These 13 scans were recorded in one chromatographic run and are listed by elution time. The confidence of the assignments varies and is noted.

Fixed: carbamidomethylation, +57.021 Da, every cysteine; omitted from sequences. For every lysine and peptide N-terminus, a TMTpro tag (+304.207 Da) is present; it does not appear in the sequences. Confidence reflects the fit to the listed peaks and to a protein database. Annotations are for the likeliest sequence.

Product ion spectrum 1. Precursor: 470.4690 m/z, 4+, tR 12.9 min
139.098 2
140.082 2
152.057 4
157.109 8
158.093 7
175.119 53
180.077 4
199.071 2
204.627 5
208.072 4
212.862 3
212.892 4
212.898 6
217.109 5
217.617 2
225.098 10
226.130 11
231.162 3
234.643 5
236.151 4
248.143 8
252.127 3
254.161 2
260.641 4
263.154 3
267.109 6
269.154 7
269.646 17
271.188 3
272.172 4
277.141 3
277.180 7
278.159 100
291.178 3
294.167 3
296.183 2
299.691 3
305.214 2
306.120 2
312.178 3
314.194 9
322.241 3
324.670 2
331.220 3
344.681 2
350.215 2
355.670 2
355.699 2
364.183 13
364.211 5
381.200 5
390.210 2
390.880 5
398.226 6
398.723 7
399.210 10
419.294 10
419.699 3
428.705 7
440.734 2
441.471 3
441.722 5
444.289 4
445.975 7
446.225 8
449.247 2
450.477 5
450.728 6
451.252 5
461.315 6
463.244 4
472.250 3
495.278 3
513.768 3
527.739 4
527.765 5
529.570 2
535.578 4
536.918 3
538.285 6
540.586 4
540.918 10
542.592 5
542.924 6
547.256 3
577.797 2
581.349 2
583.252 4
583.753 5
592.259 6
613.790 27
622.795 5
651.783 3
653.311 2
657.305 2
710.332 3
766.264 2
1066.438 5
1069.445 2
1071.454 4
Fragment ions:
* 278.159 = y4++
* 175.119 = y1
* 613.790 = b8-H3PO4++
* 269.646 = y4-NH3++
* 364.183 = y6++
* 226.130 = y3-NH3++
* 225.098 = internal-SH
* 314.194 = y2-NH3
* 446.225 = p-H3PO4++++ isotope
* 157.109 = y1-H2O
* 398.723 = b4-H3PO4++
* 428.705 = y7++
* 445.975 = p-H3PO4++++
* 158.093 = y1-NH3
* 269.154 = y4-H2O++
* 267.109 = internal-HE
* 461.315 = b1
* 538.285 = y4-NH3
* 592.259 = y10-H3PO4++
* 234.643 = y3++
* 381.200 = internal-SHR
* 527.765 = b6-H3PO4++
* 364.211 = b3++
* 451.252 = y3-NH3
* 463.244 = b5-H3PO4++
* 527.739 = y9-H3PO4++
* 419.699 = y7-H2O++
* 710.332 = y6-NH3
* 299.691 = b2++
* 231.162 = b1++
* 291.178 = b2-NH3++
* 331.220 = y2
* 294.167 = internal-HR
* 355.670 = y6-NH3++
* 581.349 = b2-NH3
* 653.311 = y5-NH3
* 657.305 = b9-H3PO4++
* 305.214 = whole tag
* 355.699 = b3-NH3++
Peptide candidates:
1. RHES[+79.9663]EEGDSHRR	99%
Elemental formula: C65[13C]7H117N26[15N]2O29P | Intensity explained: 61% | Cleavages seen: 9 of 11 | Observed mass: 1877.847 Da

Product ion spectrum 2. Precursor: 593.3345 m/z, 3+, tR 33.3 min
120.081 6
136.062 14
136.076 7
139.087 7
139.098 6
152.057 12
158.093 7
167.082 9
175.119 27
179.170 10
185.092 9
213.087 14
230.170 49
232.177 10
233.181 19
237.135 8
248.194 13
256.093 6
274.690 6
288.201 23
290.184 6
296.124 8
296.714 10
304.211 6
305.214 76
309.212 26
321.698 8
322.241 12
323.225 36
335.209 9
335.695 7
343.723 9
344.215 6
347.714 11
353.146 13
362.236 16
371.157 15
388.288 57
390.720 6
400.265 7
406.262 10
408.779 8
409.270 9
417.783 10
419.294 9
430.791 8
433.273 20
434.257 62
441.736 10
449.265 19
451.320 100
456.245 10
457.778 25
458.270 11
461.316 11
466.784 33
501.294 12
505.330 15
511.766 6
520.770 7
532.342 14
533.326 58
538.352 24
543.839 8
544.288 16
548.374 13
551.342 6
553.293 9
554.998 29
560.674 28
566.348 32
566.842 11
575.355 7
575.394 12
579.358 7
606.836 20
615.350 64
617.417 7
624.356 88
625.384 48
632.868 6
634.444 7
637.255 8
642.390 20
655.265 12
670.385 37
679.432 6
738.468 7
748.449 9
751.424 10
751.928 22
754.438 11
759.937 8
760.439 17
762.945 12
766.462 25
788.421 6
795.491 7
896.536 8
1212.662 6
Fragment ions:
* 451.320 = y1
* 305.214 = whole tag
* 615.350 = b8-H3PO4++
* 566.348 = y2
* 560.674 = p-H3PO4+++
* 309.212 = b2++
* 457.778 = b5-H3PO4++
* 766.462 = y4
* 501.294 = b6-H3PO4++
* 461.316 = b1
* 748.449 = y4-H2O
* 343.723 = b3-H3PO4++
* 617.417 = b2
* 400.265 = b4-H3PO4++
* 679.432 = y3
Peptide candidates:
1. RRS[+79.9663]LDSLDK	90%
Elemental formula: C60[13C]14H131N18[15N]4O25P | Intensity explained: 25% | Cleavages seen: 6 of 8 | Observed mass: 1776.982 Da

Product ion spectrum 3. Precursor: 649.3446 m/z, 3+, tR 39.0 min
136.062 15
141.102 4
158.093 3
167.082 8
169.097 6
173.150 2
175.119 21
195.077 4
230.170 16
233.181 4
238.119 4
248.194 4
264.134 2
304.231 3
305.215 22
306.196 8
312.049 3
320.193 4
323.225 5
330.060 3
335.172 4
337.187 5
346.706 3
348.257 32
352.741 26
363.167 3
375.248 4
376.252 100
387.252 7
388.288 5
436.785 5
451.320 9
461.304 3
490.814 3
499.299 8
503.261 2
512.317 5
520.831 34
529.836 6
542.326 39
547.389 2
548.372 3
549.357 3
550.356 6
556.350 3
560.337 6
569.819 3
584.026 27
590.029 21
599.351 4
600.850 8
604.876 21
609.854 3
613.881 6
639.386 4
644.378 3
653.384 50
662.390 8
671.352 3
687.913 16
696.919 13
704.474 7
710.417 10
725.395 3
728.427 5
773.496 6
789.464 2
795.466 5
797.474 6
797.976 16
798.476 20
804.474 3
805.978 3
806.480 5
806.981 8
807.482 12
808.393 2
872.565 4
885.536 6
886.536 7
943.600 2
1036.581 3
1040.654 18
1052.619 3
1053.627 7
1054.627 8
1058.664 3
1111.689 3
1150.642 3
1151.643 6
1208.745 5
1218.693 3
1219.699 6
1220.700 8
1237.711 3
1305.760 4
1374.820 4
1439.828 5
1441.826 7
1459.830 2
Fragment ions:
* 376.252 = b1
* 542.326 = b3-H3PO4
* 520.831 = y7-H3PO4++
* 348.257 = a1
* 352.741 = y3++
* 305.215 = whole tag
* 175.119 = y1
* 604.876 = y9-H3PO4++
* 1040.654 = y7-H3PO4
* 710.417 = b5-H3PO4
* 704.474 = y3
* 387.252 = y4-H3PO4++
* 169.097 = internal-PA
* 773.496 = y4-H3PO4
* 337.187 = internal-PAPA
* 1208.745 = y9-H3PO4
* 436.785 = y5-H3PO4++
* 141.102 = internal-PA-CO
* 872.565 = y5-H3PO4
* 556.350 = y8-H3PO4++
* 1111.689 = y8-H3PO4
* 569.819 = y7++
* 158.093 = y1-NH3
* 943.600 = y6-H3PO4
* 808.393 = b5
Peptide candidates:
1. APS[+79.9663]PAPAVS[+79.9663]PKR	99%
Elemental formula: C68[13C]14H140N18[15N]4O27P2 | Intensity explained: 44% | Cleavages seen: 4 of 11 | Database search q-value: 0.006 | Observed mass: 1945.012 Da

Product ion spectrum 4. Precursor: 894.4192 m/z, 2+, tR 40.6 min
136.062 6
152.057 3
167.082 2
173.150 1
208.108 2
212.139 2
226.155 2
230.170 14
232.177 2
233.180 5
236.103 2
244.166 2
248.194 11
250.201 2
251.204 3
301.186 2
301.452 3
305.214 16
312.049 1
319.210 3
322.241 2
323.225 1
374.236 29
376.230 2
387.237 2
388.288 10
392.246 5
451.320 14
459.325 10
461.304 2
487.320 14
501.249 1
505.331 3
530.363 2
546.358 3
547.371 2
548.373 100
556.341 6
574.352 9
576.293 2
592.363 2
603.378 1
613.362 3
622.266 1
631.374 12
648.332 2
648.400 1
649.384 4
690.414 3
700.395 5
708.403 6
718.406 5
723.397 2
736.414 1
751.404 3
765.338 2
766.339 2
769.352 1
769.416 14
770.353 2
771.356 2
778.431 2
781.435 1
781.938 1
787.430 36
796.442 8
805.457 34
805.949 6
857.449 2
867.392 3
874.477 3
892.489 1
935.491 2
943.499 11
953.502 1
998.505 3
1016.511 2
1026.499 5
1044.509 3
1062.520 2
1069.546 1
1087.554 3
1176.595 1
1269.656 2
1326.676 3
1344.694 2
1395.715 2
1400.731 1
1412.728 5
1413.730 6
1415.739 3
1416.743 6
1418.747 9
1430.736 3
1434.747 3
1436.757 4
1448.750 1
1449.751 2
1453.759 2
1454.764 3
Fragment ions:
* 548.373 = y2
* 805.457 = y4
* 305.214 = whole tag
* 451.320 = y1
* 487.320 = b2-H2O
* 631.374 = b4-H2O
* 574.352 = b3-H2O
* 708.403 = y3
* 718.406 = b5-H3PO4
* 392.246 = b1
* 649.384 = b4
* 505.331 = b2
* 874.477 = y5-H3PO4
* 530.363 = y2-H2O
* 592.363 = b3
Peptide candidates:
1. SLSGS[+79.9663]S[+79.9663]PCPK	95%
Elemental formula: C57[13C]14H122N14[15N]4O28P2S | Intensity explained: 41% | Cleavages seen: 8 of 9 | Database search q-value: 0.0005 | Observed mass: 1786.824 Da

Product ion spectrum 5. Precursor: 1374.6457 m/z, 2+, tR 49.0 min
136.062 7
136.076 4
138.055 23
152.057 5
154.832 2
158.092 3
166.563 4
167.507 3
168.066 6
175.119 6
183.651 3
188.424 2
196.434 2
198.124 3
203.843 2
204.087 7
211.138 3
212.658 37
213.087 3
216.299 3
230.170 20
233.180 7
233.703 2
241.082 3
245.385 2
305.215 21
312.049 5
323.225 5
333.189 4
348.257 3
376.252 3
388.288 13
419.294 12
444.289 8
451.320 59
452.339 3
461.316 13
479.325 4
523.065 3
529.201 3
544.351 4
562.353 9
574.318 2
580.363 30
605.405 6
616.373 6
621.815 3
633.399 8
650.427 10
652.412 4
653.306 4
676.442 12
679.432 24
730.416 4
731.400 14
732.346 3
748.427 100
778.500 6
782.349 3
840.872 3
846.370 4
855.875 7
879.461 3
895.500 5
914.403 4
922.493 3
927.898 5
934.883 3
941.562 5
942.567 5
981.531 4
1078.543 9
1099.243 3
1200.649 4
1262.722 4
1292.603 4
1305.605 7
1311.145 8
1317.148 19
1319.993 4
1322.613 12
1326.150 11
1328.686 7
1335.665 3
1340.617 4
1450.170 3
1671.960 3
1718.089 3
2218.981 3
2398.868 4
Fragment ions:
* 748.427 = b4
* 451.320 = y1
* 580.363 = y2
* 679.432 = y3
* 305.215 = whole tag
* 731.400 = b4-NH3
* 461.316 = b1
* 1322.613 = b10-H3PO4
* 562.353 = y2-H2O
* 1078.543 = b8-H3PO4
* 633.399 = b3
* 1328.686 = y8
* 778.500 = y4
* 605.405 = a3
* 616.373 = b3-NH3
* 942.567 = y5 isotope
* 941.562 = y5
* 136.076 = imm Y
* 544.351 = b2-H2O
* 730.416 = b4-H2O
* 922.493 = b6
Peptide candidates:
1. RTADSSSS[+79.9663]EDEEEYVVEK	55%
2. RTADSSS[+79.9663]SEDEEEYVVEK	35%
The doubt is over which residue is modified.
Observed mass: 2747.277 Da

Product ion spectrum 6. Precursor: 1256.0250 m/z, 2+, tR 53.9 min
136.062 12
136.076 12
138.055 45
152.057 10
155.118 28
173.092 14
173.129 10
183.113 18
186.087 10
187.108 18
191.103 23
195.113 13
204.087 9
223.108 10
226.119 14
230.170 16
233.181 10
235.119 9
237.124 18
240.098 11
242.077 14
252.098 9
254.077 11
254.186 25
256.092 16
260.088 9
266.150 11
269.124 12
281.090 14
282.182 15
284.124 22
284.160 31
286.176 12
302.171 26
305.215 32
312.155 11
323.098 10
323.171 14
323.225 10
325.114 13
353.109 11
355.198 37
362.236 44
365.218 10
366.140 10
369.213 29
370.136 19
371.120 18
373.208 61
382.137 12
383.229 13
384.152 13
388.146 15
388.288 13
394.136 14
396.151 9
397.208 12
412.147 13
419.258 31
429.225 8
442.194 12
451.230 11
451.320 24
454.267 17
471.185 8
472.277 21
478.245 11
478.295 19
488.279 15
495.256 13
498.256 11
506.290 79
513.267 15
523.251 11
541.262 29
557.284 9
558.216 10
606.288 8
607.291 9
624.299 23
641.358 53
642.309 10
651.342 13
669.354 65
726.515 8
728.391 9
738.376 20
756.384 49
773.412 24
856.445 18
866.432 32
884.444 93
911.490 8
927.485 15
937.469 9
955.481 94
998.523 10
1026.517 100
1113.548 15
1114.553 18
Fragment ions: nothing assigned
Peptide candidates: none found
Observed mass: 2510.035 Da

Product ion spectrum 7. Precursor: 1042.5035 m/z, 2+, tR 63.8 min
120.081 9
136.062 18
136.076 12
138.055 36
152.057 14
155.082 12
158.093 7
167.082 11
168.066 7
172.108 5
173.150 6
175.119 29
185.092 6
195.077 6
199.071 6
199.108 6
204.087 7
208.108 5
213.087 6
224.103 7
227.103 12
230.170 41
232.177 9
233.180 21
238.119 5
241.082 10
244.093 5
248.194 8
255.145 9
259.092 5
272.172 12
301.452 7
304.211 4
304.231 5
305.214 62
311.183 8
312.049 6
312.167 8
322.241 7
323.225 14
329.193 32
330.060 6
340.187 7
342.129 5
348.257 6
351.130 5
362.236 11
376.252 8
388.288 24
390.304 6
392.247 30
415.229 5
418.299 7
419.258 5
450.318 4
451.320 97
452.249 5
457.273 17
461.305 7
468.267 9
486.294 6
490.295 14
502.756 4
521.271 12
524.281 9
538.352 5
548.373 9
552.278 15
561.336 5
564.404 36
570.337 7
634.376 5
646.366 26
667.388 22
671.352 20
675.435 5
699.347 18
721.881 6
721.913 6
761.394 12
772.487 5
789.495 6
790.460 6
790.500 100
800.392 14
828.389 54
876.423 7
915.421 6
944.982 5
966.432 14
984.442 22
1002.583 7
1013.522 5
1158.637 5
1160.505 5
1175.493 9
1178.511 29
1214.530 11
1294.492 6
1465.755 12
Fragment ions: nothing assigned
Peptide candidates: not identified
Observed mass: 2082.992 Da

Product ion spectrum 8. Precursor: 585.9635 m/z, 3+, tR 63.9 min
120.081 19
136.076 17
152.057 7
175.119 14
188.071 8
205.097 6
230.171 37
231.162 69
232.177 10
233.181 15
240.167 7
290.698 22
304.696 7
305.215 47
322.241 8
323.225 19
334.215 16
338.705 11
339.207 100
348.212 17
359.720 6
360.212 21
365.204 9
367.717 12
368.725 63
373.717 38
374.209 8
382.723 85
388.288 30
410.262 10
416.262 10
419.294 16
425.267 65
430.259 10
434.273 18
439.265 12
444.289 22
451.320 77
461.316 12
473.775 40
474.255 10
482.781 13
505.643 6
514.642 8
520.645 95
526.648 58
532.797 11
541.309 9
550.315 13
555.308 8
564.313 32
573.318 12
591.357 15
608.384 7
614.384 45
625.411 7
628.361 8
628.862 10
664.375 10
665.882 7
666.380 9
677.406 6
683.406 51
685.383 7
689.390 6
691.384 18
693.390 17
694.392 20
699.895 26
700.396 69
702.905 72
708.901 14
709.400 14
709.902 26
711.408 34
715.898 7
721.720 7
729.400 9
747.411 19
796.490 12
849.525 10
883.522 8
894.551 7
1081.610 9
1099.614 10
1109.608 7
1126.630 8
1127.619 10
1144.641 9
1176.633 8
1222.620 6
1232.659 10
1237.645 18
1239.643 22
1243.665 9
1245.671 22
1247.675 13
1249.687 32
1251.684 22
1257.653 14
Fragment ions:
* 339.207 = b3-H3PO4++
* 382.723 = b4-H3PO4++
* 451.320 = y1
* 231.162 = b1++
* 683.406 = y3-H3PO4
* 305.215 = whole tag
* 614.384 = y2
* 120.081 = imm F
* 136.076 = imm Y
* 591.357 = b2-NH3
* 439.265 = b5-H3PO4++
* 796.490 = y4-H3PO4
* 461.316 = b1
* 883.522 = y5-H3PO4
* 608.384 = b2
* 304.696 = b2++
* 677.406 = b3-H3PO4
Peptide candidates:
1. RFS[+79.9663]SLS[+79.9663]YK	95%
Elemental formula: C61[13C]14H122N14[15N]4O25P2 | Intensity explained: 28% | Cleavages seen: 4 of 7 | Observed mass: 1754.869 Da

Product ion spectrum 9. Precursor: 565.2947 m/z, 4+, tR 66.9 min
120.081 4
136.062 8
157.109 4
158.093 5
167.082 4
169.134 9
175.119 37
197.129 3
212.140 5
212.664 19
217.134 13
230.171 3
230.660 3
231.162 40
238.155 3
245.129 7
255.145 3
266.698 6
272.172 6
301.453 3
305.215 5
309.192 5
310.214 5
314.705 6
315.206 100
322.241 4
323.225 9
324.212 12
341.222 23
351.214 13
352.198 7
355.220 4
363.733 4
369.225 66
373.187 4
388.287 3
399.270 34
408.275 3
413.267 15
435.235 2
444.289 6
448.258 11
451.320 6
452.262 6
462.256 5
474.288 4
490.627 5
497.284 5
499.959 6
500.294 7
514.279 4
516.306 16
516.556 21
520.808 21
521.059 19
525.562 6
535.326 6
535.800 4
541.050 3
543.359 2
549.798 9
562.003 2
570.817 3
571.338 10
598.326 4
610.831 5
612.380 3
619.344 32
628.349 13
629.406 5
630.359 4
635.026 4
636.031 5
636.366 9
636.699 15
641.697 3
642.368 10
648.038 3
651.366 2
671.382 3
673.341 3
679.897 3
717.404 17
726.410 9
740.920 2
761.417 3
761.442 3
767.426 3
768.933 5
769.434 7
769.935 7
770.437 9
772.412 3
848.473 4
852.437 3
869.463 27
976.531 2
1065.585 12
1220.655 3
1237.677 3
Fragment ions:
* 315.206 = b3-H3PO4++
* 369.225 = y3
* 231.162 = b1++
* 175.119 = y1
* 619.344 = y11-H3PO4++
* 717.404 = y13-H3PO4++
* 413.267 = b5-H3PO4++
* 351.214 = y3-H2O
* 352.198 = y3-NH3
* 535.326 = b7-H3PO4++
* 452.262 = y4-H3PO4
* 272.172 = y2
* 462.256 = b5++
* 158.093 = y1-NH3
* 629.406 = b3-H3PO4
* 497.284 = y9-H3PO4++
* 305.215 = whole tag
* 157.109 = y1-H2O
* 373.187 = internal-PFQ
* 120.081 = imm F
* 363.733 = b4-H3PO4++
* 255.145 = y2-NH3
* 673.341 = internal-PFQSGR
* 570.817 = y10-H3PO4++
* 671.382 = b10-H3PO4++
* 1237.677 = y11-H3PO4
* 543.359 = b2-NH3
Peptide candidates:
1. RVS[+79.9663]PVPFQSGRIT[+79.9663]PPR	85%
Elemental formula: C88[13C]7H159N27[15N]2O30P2 | Intensity explained: 43% | Cleavages seen: 5 of 15 | Observed mass: 2257.150 Da

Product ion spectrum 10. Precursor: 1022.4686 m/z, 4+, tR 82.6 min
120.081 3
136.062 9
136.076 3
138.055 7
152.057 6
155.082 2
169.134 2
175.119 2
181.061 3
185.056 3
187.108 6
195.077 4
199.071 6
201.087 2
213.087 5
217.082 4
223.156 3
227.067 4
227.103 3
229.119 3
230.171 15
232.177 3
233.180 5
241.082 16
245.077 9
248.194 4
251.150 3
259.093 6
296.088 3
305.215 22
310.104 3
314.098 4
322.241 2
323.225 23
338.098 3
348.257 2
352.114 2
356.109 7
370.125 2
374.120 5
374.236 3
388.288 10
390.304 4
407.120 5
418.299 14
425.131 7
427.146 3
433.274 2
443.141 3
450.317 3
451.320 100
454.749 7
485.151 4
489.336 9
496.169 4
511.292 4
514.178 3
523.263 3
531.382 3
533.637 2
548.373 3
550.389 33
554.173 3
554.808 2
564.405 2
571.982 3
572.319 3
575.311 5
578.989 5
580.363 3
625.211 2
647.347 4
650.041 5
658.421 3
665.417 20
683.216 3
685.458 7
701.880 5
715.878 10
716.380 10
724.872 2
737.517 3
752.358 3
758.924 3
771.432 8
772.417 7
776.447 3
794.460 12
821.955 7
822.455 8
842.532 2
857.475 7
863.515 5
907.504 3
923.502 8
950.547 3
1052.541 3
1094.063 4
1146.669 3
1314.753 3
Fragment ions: nothing assigned
Peptide candidates: none found
Observed mass: 4085.845 Da

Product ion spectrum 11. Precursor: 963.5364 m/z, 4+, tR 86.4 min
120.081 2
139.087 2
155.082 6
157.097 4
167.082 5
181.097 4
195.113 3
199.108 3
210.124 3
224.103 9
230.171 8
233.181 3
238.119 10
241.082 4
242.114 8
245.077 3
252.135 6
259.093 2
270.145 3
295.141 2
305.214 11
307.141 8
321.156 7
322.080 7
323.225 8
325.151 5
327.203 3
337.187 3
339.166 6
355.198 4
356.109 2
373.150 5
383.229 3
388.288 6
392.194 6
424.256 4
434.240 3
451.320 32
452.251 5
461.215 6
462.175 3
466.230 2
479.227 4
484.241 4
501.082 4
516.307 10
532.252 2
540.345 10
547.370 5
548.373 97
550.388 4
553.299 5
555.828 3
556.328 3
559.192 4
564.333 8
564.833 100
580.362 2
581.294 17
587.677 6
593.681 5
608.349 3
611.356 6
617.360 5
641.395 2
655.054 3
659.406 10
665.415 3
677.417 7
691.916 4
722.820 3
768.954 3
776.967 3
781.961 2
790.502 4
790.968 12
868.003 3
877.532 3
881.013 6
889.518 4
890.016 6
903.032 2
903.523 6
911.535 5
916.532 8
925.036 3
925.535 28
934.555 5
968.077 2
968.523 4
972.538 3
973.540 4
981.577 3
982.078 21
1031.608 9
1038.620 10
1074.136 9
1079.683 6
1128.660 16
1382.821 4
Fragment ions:
* 564.833 = y8++
* 548.373 = y2
* 451.320 = y1
* 925.535 = b12++
* 982.078 = b13++
* 581.294 = internal-PPGSLE
* 1128.660 = y8
* 790.968 = b9++
* 305.214 = whole tag
* 659.406 = y3-H2O
* 1038.620 = b14++
* 540.345 = b4++
* 516.307 = y7++
* 224.103 = internal-PGS-H2O
* 1074.136 = b15++
* 1031.608 = y7
* 242.114 = internal-PGS
* 677.417 = y3
* 322.080 = internal-PGS[+79.9663]
* 890.016 = b11++
* 1079.683 = b4
* 881.013 = b11-H2O++
* 155.082 = internal-PG
* 339.166 = internal-SPPG
* 252.135 = internal-PPG
* 452.251 = internal-PPGSL
* 934.555 = y6
* 617.360 = b12+++
* 593.681 = b11+++
* 790.502 = y4
* 484.241 = internal-PGSLE
* 181.097 = internal-TP-H2O
* 1382.821 = b7
* 355.198 = internal-PGSL
* 691.916 = b7++
* 556.328 = y8-H2O++ isotope
* 270.145 = internal-PTA
* 383.229 = internal-PTAI
* 608.349 = y9++
* 877.532 = y5
* 555.828 = y8-H2O++
* 199.108 = internal-TP
* 655.054 = b13+++
* 195.113 = internal-PP
* 781.961 = b9-H2O++
* 641.395 = b6++
Peptide candidates:
1. RKADTTTPTPTAILAPGS[+79.9663]PASPPGSLEPK	65%
2. RKADTTTPTPTAILAPGSPAS[+79.9663]PPGSLEPK	30%
The doubt is over which residue is modified.
Observed mass: 3850.116 Da

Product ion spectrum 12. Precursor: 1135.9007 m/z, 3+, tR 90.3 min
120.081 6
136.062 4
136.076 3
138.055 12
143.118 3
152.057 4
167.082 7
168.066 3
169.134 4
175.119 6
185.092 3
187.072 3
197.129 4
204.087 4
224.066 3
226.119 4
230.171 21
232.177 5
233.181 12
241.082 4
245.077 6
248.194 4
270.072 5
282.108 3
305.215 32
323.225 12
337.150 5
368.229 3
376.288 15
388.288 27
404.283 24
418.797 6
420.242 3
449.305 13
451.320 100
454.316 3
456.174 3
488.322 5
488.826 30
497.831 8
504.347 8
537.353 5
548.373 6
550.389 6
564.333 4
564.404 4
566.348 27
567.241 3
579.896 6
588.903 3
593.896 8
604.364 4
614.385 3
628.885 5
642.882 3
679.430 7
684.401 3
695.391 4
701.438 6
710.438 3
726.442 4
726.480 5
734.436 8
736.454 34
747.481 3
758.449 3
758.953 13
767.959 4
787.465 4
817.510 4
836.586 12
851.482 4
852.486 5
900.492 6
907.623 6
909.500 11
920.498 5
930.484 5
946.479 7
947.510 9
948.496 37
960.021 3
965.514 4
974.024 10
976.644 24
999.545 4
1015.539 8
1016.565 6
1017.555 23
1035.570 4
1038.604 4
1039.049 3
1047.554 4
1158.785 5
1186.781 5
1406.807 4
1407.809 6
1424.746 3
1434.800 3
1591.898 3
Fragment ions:
* 451.320 = y1
* 736.454 = y4
* 305.215 = whole tag
* 488.826 = b4-H3PO4++
* 566.348 = y2
* 404.283 = b1
* 976.644 = b4-H3PO4
* 1017.555 = y7-H3PO4
* 376.288 = a1
* 758.953 = b9-H3PO4++
* 836.586 = b2
* 909.500 = b12-H3PO4++
* 974.024 = b13-H3PO4++
* 593.896 = b6-H3PO4++
* 504.347 = internal-KA
* 679.430 = y3
* 120.081 = imm F
* 907.623 = b3
* 245.077 = internal-ED
* 701.438 = b8-H3PO4++
* 418.797 = b2++
* 537.353 = b5-H3PO4++
* 920.498 = y6-H3PO4
* 1186.781 = b6-H3PO4
* 1047.554 = b14-H3PO4++
* 851.482 = y5
* 197.129 = internal-VP
* 787.465 = b10-H3PO4++
* 169.134 = internal-VP-CO
* 454.316 = b3++
* 684.401 = b7-H2O++
* 187.072 = internal-GE
* 642.882 = b6++
Peptide candidates:
1. VKAS[+79.9663]PITNDGEDEFVPS[+79.9663]DGLDK	99%
Elemental formula: C124[13C]21H234N28[15N]6O54P2 | Intensity explained: 53% | Cleavages seen: 9 of 21 | Observed mass: 3404.680 Da

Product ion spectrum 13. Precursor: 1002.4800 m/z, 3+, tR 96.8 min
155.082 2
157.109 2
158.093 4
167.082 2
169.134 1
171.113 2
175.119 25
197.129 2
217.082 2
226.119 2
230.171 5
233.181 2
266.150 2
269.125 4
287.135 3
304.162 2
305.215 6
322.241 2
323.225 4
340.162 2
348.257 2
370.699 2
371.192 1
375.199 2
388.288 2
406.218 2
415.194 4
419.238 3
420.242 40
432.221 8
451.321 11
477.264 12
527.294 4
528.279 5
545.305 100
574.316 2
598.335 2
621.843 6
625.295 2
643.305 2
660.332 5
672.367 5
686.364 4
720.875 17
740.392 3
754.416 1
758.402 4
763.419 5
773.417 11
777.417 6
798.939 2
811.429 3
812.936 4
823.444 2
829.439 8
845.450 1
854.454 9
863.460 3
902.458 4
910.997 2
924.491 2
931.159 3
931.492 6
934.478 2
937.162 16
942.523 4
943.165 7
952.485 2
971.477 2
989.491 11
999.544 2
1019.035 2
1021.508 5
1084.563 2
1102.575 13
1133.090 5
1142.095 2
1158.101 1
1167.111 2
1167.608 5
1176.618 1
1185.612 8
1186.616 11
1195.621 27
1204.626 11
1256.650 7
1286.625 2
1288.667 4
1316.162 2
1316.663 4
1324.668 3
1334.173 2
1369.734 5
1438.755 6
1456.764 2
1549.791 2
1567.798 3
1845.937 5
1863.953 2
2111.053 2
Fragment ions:
* 545.305 = y5
* 420.242 = b1
* 175.119 = y1
* 720.875 = b12-H3PO4++
* 1102.575 = y10
* 477.264 = b2
* 989.491 = y9
* 1186.616 = y11-H3PO4 isotope
* 773.417 = y7
* 432.221 = y4
* 1185.612 = y11-H3PO4
* 829.439 = b6
* 1256.650 = y12-H3PO4
* 305.215 = whole tag
* 777.417 = b13-H3PO4++
* 621.843 = b10++
* 1369.734 = y13-H3PO4
* 660.332 = y6
* 528.279 = y5-NH3
* 942.523 = b7
* 686.364 = b11++
* 158.093 = y1-NH3
* 812.936 = b14-H3PO4++
* 527.294 = y5-H2O
* 415.194 = y4-NH3
* 902.458 = y8
* 758.402 = b5
* 287.135 = y2-NH3
* 740.392 = b5-H2O
* 811.429 = b6-H2O
* 643.305 = y6-NH3
* 574.316 = b3
* 304.162 = y2
* 171.113 = internal-LG
* 157.109 = y1-H2O
* 1084.563 = y10-H2O
* 375.199 = y3
* 217.082 = internal-SE
* 971.477 = y9-H2O
* 999.544 = b8
* 155.082 = internal-GP
* 371.192 = internal-LGAE
Peptide candidates:
1. DGPPSALGSRES[+79.9663]LAT[+79.9663]LSELDLGAER	85%
2. DGPPSALGSRES[+79.9663]LATLS[+79.9663]ELDLGAER	10%
The doubt is over which residue is modified.
Elemental formula: C114[13C]7H204N32[15N]2O50P2 | Intensity explained: 62% | Cleavages seen: 19 of 24 | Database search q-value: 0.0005 | Observed mass: 3004.418 Da

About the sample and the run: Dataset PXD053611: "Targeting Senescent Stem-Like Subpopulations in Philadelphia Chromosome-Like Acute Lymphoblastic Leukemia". Species: Mus musculus. Experimental condition: run type: fraction series; material: leukemia cells from xenograft; health: CRLF2-rearranged Ph-like B-cell acute lymphoblastic leukemia; treatment: ruxolitinib in vivo; extract: TiO2 phosphopeptide enrichment; mixed channels: ruxolitinib 0, 3, 7, 28, 56 days in two xenograft models; fraction: 8. Proteins were proteolysed with trypsin. The fragmentation method was HCD, and the measurements were made on Q Exactive HF.